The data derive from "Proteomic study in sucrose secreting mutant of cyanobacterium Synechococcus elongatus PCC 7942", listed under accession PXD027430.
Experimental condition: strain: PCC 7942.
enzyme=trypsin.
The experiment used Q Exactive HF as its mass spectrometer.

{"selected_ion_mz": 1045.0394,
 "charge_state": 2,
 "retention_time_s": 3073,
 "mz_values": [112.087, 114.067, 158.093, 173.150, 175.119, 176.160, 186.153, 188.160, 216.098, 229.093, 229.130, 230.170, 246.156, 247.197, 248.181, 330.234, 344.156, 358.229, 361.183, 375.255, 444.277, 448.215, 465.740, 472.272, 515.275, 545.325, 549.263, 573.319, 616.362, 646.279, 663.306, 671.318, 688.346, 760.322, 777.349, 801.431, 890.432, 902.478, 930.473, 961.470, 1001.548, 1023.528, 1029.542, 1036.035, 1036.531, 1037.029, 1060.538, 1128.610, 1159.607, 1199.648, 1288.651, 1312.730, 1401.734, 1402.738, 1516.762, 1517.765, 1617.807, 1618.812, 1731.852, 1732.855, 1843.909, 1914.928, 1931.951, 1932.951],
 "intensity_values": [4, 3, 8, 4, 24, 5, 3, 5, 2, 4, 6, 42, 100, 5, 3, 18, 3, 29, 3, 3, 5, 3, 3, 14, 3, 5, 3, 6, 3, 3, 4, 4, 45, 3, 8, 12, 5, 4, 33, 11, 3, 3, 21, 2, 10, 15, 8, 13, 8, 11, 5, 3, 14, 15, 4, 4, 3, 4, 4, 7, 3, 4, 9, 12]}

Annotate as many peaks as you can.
[(175.12, "y1+ +R"), (246.16, "y2+ +A"), (361.18, "y3+ +D"), (448.22, "y4+ +S"), (549.26, "y5+ +T"), (663.31, "y6+ +N"), (777.35, "y7+ +N"), (890.43, "y8+ +I"), (961.47, "y9+ +A"), (1060.54, "y10+ +V"), (1159.61, "y11+ +V"), (1288.65, "y12+ +E"), (1401.73, "y13+ +L"), (1516.76, "y14+ +D"), (1617.81, "y15+ +T"), (1731.85, "y16+ +N"), (358.23, "b1+ +(+229.16)-Q"), (472.27, "b2+ +N"), (573.32, "b3+ +T"), (688.35, "b4+ +D"), (801.43, "b5+ +L"), (930.47, "b6+ +E"), (1029.54, "b7+ +V"), (1128.61, "b8+ +V"), (1199.65, "b9+ +A"), (1312.73, "b10+ +I"), (1843.91, "b15+"), (158.09, "y1-NH3+"), (229.13, "y2-NH3+"), (344.16, "y3-NH3+"), (646.28, "y6-NH3+"), (760.32, "y7-NH3+"), (671.32, "b4-NH3+"), (330.23, "a1+"), (444.28, "a2+"), (545.33, "a3+"), (902.48, "a6+"), (1001.55, "a7+"), (1036.04, "precursor-H2O++"), (1036.53, "precursor-NH3++"), (216.10, "internal NT"), (229.09, "internal NN"), (112.09, "immonium R-NH3"), (230.17, "cleaved tag"), (1037.03, "precursor-NH3++ 13C"), (1402.74, "y13+ 13C"), (1517.77, "y14+ 13C"), (1618.81, "y15+ 13C"), (1732.86, "y16+ 13C")]

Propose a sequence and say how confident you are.
(+229.16)-QNTDLEVVAINNTSDAR (0.99)

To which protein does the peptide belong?
Glyceraldehyde-3-phosphate dehydrogenase (gap2, Q9R6W2), residues 25 to 41 (shared; other genes: 1).

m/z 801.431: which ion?
The signal at m/z 801.431 corresponds to b5+, namely the first 5 residues (QNTDL), charge 1+.

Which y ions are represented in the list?
y1, y2, y3, y4, y5, y6, y7, y8, y9, y10, y11, y12, y13, y14, y15 and y16.